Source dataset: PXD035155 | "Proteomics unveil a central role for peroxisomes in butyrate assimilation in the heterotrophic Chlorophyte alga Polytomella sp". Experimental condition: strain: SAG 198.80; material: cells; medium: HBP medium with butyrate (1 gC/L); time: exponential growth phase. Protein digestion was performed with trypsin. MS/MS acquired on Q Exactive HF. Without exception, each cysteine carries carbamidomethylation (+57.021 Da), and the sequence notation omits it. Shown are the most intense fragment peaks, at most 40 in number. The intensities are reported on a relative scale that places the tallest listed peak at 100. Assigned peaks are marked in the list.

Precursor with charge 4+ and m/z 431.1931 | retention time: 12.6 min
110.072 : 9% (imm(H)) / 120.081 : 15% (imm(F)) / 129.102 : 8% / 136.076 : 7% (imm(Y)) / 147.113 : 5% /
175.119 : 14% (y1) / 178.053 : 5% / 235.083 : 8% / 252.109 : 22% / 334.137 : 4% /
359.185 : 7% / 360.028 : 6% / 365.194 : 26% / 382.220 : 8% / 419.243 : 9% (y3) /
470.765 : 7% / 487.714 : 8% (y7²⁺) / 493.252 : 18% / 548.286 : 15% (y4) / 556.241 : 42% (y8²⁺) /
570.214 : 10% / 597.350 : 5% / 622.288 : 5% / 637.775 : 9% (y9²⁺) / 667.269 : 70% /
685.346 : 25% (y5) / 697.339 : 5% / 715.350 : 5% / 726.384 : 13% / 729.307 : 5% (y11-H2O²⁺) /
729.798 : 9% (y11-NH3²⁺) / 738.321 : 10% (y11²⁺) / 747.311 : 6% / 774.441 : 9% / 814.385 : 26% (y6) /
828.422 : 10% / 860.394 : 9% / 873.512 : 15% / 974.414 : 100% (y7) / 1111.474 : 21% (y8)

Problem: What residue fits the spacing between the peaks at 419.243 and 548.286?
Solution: With a residue mass of 129.043, glutamate (E) matches the gap of 129.043.

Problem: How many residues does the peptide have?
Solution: A total of 13 residues.

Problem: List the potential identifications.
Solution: VFNSYHCEHEMLR
P(correct): 99%

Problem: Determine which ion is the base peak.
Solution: That's y7 at m/z 974.414, in other words the last 7 residues (CEHEMLR), charge 1+.

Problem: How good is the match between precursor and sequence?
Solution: The calculated m/z comes out at 431.1935, for an error of -1.0 ppm.

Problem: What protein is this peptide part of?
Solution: Glycine cleavage system P-protein N-terminal domain-containing protein (PPAR00522_LOCUS19934, A0A7S0VS26, Polytomella parva), residues 612 to 624.